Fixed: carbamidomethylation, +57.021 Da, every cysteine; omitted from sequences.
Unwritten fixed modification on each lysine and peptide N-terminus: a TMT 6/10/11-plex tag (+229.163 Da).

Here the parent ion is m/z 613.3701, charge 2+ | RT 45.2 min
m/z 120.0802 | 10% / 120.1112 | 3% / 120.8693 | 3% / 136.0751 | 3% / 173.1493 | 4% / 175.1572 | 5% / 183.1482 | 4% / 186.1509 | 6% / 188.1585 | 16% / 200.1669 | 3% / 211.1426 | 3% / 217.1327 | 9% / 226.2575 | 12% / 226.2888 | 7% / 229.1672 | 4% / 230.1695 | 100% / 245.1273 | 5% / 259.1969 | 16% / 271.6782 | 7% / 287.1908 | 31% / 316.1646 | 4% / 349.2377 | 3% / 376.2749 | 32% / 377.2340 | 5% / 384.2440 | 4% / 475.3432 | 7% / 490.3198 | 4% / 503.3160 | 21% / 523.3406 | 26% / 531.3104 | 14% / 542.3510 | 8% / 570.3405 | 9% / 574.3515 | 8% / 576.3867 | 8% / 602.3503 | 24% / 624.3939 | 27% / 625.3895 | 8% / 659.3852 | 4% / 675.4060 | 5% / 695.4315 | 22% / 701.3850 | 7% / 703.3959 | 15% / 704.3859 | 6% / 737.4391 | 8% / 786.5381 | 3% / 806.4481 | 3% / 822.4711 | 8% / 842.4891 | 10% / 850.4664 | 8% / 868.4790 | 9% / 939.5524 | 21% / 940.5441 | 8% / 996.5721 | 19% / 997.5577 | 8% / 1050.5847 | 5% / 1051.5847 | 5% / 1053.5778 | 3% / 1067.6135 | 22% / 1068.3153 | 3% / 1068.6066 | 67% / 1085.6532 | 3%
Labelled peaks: imm(F) at 120.0802, intact tag at 230.1695, a1+ at 259.1969, b1+ at 287.1908, internal PFA at 316.1646, y1+ at 376.2749, b2+ at 384.2440, a3+ at 503.3160, y2+ at 523.3406, b3+ at 531.3104, a4+ at 574.3515, b4+ at 602.3503, y3+ at 624.3939, a5+ at 675.4060, y4+ at 695.4315, b5+ at 703.3959, a6+ at 822.4711, y5+ at 842.4891, b6+ at 850.4664, y6+ at 939.5524
Peptide: GPFATFK
Confidence: 99%
PTMs: only the fixed ones; Share of listed intensity explained: 55%; Backbone bonds with an ion: 6 of 6; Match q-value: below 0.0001; Protein: WD repeat-containing protein 82 (WDR82, Q6UXN9); Protein positions: 182-188; Taxon: Homo sapiens; Stretches of unproven order: none

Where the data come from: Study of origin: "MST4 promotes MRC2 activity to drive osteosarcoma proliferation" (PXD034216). The sample was prepared from Homo sapiens. Recorded for this sample: strain: SaOS-2; material: osteosarcoma cells; tmt mix: MST4 overexpression and empty vector control, three replicates each. Protease used: trypsin. Fragment spectra were generated by HCD and measured on Orbitrap Fusion.